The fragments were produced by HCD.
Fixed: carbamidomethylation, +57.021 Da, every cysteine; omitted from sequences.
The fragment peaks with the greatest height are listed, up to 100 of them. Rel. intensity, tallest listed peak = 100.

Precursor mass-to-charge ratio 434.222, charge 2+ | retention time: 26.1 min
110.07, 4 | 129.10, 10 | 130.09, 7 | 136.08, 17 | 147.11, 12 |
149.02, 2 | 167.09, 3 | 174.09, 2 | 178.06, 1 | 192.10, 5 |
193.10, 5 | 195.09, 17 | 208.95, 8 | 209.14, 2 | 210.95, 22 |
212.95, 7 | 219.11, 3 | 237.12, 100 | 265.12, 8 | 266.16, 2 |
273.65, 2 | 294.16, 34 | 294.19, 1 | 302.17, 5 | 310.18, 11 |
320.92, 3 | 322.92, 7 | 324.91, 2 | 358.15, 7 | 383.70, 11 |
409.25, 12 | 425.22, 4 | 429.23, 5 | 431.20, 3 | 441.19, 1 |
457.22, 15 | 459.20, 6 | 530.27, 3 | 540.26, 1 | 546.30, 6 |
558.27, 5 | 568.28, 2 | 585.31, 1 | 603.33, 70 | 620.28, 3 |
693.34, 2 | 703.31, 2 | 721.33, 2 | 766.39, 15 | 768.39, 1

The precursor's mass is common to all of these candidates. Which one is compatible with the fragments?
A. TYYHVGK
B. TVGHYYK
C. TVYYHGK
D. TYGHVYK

Select D (TYGHVYK).

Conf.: 0.99
Peaks accounted for:
y1: 147.11
y2: 310.18
y3: 409.25
y4: 546.30
y4++: 273.65
y5: 603.33
y5++: 302.17
y6: 766.39
y6++: 383.70
b2: 265.12
b4: 459.20
b5: 558.27
b6: 721.33
y1-H2O: 129.10
y1-NH3: 130.09
b4-H2O: 441.19
b5-H2O: 540.26
b6-H2O: 703.31
a2: 237.12
a4: 431.20
a5: 530.27
a6: 693.34
precursor-H2O++: 425.22
internal-GH-CO: 167.09
internal-GH: 195.09
internal-GHV: 294.16
internal-YGH: 358.15
internal-YGHV: 457.22
immonium H: 110.07
immonium Y: 136.08